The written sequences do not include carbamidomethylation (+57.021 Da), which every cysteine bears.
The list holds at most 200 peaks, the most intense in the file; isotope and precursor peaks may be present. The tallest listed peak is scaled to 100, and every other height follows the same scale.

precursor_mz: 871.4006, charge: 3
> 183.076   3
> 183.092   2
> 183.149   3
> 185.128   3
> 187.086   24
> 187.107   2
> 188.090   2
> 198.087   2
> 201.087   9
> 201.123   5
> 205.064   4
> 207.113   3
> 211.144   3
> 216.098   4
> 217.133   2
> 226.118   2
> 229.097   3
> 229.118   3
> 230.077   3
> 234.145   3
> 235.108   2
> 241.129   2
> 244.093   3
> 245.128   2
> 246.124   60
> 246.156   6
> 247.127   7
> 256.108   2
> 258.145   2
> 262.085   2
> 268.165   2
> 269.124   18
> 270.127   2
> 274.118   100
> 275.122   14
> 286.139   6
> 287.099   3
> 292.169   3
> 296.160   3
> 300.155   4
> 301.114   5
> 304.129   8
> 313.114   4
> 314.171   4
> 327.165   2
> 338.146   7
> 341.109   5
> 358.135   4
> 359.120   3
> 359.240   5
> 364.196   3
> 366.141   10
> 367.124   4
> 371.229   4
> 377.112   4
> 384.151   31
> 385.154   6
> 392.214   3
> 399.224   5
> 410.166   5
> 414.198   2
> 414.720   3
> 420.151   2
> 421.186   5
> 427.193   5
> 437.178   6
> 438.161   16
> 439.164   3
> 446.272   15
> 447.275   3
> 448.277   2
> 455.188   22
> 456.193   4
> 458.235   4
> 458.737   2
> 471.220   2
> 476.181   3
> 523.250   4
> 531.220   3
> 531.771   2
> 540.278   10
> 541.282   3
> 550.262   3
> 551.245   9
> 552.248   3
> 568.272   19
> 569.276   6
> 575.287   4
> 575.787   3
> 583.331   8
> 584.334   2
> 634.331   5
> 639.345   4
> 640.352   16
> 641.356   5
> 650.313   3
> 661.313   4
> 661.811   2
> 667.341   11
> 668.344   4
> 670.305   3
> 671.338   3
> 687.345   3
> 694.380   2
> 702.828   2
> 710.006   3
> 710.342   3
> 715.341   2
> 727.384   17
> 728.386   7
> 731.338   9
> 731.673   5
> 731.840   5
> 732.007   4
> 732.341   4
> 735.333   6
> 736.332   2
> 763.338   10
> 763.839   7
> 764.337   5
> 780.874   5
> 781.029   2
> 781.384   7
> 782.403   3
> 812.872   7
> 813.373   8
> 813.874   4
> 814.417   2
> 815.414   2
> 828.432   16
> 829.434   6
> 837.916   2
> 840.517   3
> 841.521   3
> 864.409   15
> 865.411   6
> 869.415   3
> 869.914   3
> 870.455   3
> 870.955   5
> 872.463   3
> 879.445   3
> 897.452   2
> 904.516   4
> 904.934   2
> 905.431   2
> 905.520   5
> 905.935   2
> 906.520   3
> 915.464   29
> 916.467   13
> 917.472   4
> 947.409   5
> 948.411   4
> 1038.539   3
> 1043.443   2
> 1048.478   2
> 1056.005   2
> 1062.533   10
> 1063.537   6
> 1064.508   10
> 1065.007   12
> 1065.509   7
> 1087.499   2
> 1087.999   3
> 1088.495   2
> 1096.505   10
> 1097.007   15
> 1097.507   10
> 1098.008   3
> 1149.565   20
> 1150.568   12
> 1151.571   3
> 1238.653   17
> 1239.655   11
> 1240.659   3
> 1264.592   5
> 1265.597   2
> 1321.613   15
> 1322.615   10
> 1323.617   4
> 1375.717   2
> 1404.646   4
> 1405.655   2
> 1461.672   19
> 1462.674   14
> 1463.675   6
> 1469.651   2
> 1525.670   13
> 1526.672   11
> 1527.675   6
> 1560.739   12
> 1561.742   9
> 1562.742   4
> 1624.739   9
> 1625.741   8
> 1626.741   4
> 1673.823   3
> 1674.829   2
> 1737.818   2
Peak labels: [(185.128, "int AI"), (201.123, "int SL"), (205.064, "int GM(ox)"), (207.113, "int SF-CO"), (217.133, "int FP-CO"), (230.077, "int ND"), (235.108, "int SF"), (245.128, "int FP"), (246.124, "a2"), (246.156, "y2"), (247.127, "a2 M+1"), (256.108, "b2-H2O"), (262.085, "int GM(ox)G"), (269.124, "int PGN"), (270.127, "int PGN M+1"), (274.118, "b2"), (275.122, "b2 M+1"), (287.099, "int GND"), (292.169, "y5++"), (300.155, "int DAI"), (301.114, "int NDA"), (358.135, "int GNDA"), (359.240, "y3"), (364.196, "y7++"), (377.112, "int GM(ox)GD"), (384.151, "int PGND"), (385.154, "int PGND M+1"), (399.224, "int DAIV"), (414.198, "int NDAI"), (414.720, "y8++"), (421.186, "b3"), (446.272, "y4"), (447.275, "y4 M+1"), (455.188, "int PGNDA"), (456.193, "int PGNDA M+1"), (458.235, "y9++"), (458.737, "y9++ M+1"), (531.771, "y10++"), (568.272, "int PGNDAI"), (569.276, "int PGNDAI M+1"), (575.287, "y11++"), (575.787, "y11++ M+1"), (583.331, "y5"), (584.334, "y5 M+1"), (640.352, "y6"), (641.356, "y6 M+1"), (661.313, "y13++"), (661.811, "y13++ M+1"), (727.384, "y7"), (728.386, "y7 M+1"), (731.338, "y22+++"), (731.673, "y22+++ M+1"), (732.007, "y22+++ M+2"), (732.341, "y22+++ M+3"), (763.338, "y15++"), (763.839, "y15++ M+1"), (764.337, "y15++ M+2"), (780.874, "y16-CH4SO++"), (812.872, "y16++"), (813.373, "y16++ M+1"), (813.874, "y16++ M+2"), (828.432, "y8"), (829.434, "y8 M+1"), (869.415, "y17++"), (869.914, "y17++ M+1"), (897.452, "y9-H2O"), (904.934, "y18++"), (905.431, "y18++ M+1"), (905.935, "y18++ M+2"), (915.464, "y9"), (916.467, "y9 M+1"), (917.472, "y9 M+2"), (1062.533, "y10"), (1063.537, "y10 M+1"), (1064.508, "y22-CH4SO++"), (1065.007, "y22-CH4SO++ M+1"), (1065.509, "y22-CH4SO++ M+2"), (1096.505, "y22++"), (1097.007, "y22++ M+1"), (1097.507, "y22++ M+2"), (1098.008, "y22++ M+3"), (1149.565, "y11"), (1150.568, "y11 M+1"), (1151.571, "y11 M+2"), (1264.592, "y12"), (1265.597, "y12 M+1"), (1321.613, "y13"), (1322.615, "y13 M+1"), (1323.617, "y13 M+2"), (1404.646, "y14-CH4SO"), (1405.655, "y14-CH4SO M+1"), (1461.672, "y15-CH4SO"), (1462.674, "y15-CH4SO M+1"), (1463.675, "y15-CH4SO M+2"), (1525.670, "y15"), (1526.672, "y15 M+1"), (1527.675, "y15 M+2"), (1560.739, "y16-CH4SO"), (1561.742, "y16-CH4SO M+1"), (1562.742, "y16-CH4SO M+2"), (1624.739, "y16"), (1625.741, "y16 M+1"), (1626.741, "y16 M+2"), (1673.823, "y17-CH4SO"), (1674.829, "y17-CH4SO M+1"), (1737.818, "y17")]
Candidates: {"SWFPGNDAIVGM(ox)GDSFSTSGHSLAR": "99%"}
PTMs: oxidation on M12
Mass error: +1.5 ppm
Intensity explained: 69%
Backbone bonds with an ion: 18 of 24
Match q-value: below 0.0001
From protein: Membrane associated secretion system protein (tadG, B6ER02)
Organism: Aliivibrio salmonicida
Precursor neutral mass: 2611.180 Da
Order not shown by the fragments: S1-W2, P4-D7, G11-M12, A24-R25

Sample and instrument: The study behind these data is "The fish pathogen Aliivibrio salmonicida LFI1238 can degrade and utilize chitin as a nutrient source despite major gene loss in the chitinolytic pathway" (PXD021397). Biological source: Aliivibrio salmonicida LFI1238. Sample details: strain: LFI1238; medium: minimal medium with 1% beta-chitin as sole carbon source; time: mid-exponential phase. The proteins underwent trypsin digestion. Mass spectrometer Q Exactive, fragmentation HCD.